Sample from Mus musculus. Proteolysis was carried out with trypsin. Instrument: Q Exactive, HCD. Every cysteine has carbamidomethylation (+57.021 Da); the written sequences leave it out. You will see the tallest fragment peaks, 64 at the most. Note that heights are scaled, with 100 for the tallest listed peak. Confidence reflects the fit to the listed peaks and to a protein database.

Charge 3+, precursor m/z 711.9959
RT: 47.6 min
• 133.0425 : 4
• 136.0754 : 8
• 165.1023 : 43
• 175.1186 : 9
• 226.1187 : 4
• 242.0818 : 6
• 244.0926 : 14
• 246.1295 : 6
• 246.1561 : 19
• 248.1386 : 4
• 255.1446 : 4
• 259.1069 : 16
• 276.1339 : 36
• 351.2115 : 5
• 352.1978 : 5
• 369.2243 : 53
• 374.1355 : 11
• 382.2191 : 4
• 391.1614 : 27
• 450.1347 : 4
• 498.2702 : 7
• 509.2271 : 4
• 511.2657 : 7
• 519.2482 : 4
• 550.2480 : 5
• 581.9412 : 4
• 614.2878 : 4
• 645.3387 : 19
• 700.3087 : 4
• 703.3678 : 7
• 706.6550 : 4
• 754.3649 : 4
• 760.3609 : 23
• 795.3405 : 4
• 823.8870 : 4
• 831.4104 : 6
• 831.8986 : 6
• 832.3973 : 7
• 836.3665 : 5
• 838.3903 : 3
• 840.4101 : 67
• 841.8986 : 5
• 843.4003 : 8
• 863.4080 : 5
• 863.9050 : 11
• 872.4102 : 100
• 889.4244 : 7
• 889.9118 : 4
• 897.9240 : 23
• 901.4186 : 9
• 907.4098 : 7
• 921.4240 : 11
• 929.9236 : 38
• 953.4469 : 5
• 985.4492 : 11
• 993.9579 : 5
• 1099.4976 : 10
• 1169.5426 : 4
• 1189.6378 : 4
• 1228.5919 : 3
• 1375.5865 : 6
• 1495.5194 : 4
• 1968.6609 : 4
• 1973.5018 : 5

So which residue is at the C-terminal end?
It is arginine (R).

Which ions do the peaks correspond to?
175.1186: y1 | 226.1187: int. PQ | 244.0926: int. QD | 248.1386: a2 | 255.1446: y2-NH3 | 259.1069: b2-NH3 | 276.1339: b2 | 351.2115: y3-H2O | 352.1978: y3-NH3 | 369.2243: y3 | 374.1355: b3-NH3 | 382.2191: int. PQR | 391.1614: b3 | 498.2702: y4 | 509.2271: y8-H2O++ | 511.2657: int. PQRE | 581.9412: y14+++ | 614.2878: b10++ | 645.3387: y5 | 754.3649: b6-H2O | 760.3609: y6 | 823.8870: y13++ | 840.4101: y14-CH4SO++ | 843.4003: y7-CH4SO | 863.4080: y14-H2O++ | 863.9050: y14-NH3++ | 872.4102: y14++ | 897.9240: y15-CH4SO++ | 901.4186: b7 | 907.4098: y7 | 921.4240: y15-NH3++ | 929.9236: y15++ | 985.4492: y16-NH3++ | 993.9579: y16++

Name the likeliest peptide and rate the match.
FQDPQREPTQM(ox)DFEPPR
Conf.: firm